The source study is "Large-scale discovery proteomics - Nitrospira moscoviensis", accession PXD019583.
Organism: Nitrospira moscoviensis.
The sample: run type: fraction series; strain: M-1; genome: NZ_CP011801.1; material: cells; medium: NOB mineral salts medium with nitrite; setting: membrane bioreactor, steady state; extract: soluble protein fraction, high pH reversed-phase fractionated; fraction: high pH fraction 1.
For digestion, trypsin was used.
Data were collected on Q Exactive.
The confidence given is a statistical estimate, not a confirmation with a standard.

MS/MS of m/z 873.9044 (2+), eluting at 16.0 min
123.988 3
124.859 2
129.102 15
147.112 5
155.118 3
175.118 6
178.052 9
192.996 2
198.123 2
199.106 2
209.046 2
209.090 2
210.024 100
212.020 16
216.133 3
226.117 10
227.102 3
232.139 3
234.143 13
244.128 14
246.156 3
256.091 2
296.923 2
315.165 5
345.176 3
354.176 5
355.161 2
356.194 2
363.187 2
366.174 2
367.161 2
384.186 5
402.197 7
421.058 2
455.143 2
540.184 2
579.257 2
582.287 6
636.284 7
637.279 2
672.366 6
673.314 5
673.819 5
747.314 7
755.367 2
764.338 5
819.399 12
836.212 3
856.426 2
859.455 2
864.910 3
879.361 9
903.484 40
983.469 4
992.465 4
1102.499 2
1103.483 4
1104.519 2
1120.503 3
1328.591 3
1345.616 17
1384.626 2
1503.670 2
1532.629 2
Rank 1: KDSAPQQLDQGSEESK
Reliability: near certain
Modified residues: none; Molecular formula: C70H115N21O31; Error: -7.2 ppm; Matched intensity: 42%; Bond coverage: 11 of 15; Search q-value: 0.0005; Protein match: Large ribosomal subunit protein uL5 (rplE, A0A0K2G9J7); Position in protein: 20-35; Organism: Nitrospira moscoviensis
Assigned peaks: 129.102 = y1-H2O; 147.112 = y1; 216.133 = a2; 226.117 = b2-H2O; 227.102 = b2-NH3; 234.143 = y2; 244.128 = b2; 345.176 = y3-H2O; 354.176 = PQQ internal; 363.187 = y3; 384.186 = b4-H2O; 402.197 = b4; 579.257 = y5; 582.287 = PQQLD internal; 636.284 = y6; 673.314 = y12^2; 673.819 = y12^2 13C; 747.314 = y7-NH3; 755.367 = b7; 764.338 = y7; 864.910 = precursor-H2O^2; 879.361 = y8; 983.469 = b9; 992.465 = y9; 1102.499 = y10-H2O; 1103.483 = y10-NH3; 1120.503 = y10; 1328.591 = y12-NH3; 1345.616 = y12; 1384.626 = b13; 1503.670 = y14